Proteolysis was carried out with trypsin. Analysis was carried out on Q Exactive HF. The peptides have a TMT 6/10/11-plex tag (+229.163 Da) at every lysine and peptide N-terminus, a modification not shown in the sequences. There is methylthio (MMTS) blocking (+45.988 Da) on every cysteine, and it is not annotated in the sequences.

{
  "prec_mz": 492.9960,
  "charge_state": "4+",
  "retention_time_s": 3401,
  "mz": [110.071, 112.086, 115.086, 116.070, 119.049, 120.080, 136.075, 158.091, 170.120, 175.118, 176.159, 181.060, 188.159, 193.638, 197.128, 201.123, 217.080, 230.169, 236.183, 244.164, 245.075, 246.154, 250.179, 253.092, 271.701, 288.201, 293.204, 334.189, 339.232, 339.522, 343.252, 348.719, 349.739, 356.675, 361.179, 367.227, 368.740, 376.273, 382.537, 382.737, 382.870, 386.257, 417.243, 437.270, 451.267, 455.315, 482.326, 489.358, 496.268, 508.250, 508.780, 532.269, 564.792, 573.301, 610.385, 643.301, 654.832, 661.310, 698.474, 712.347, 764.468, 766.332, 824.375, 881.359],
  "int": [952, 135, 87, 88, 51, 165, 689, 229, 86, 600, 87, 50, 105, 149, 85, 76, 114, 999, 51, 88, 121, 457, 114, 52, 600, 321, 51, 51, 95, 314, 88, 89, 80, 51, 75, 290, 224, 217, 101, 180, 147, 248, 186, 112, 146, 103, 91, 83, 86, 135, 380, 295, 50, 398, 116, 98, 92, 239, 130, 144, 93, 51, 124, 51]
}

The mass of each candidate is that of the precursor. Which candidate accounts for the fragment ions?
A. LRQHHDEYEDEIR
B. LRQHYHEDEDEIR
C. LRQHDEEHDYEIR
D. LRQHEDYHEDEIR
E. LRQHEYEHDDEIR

A = LRQHHDEYEDEIR. Looking at matched b and y ions, we get 16 for A, 10 for B, 7 for C, 10 for D and 8 for E.

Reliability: almost certain, 99%
Fragment assignments: 175.118 is y1, 288.201 is y2, 417.243 is y3, 532.269 is y4, 661.310 is y5, 824.375 is y6, 343.252 is b1, 250.179 is b2++, 764.468 is b4, 382.737 is b4++, 451.267 is b5++, 508.780 is b6++, 339.522 is b6+++, 573.301 is b7++, 382.537 is b7+++, 654.832 is b8++, 158.091 is y1-NH3, 643.301 is y5-H2O, 482.326 is b2-NH3, 610.385 is b3-NH3, 564.792 is b7-NH3++, 217.080 is int DE-CO, 245.075 is int DE, 253.092 is int HD, 110.071 is imm(H), 112.086 is imm(R-NH3), 136.075 is imm(Y), 230.169 is whole tag